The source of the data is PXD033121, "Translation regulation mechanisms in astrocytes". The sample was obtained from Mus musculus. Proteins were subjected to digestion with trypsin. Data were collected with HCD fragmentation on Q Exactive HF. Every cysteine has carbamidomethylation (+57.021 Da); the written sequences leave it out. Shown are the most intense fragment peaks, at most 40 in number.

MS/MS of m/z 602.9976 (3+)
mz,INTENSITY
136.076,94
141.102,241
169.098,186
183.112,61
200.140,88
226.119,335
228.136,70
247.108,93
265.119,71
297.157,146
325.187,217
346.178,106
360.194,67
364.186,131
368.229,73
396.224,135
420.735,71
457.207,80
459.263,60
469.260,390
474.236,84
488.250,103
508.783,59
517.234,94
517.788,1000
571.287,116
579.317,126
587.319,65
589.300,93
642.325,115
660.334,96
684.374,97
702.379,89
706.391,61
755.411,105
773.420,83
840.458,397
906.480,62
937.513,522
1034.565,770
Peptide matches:
- APQVYILPPPAEQLS(+27.99)R: 30%
Precursor neutral mass: 1805.971 Da
What each peak is: y5 660.33, y12++ 706.39, y15+++ 579.32, b2 169.10, b3 297.16, b4 396.22, y5-H2O 642.33, a2 141.10, a4 368.23, Imm-Y 136.08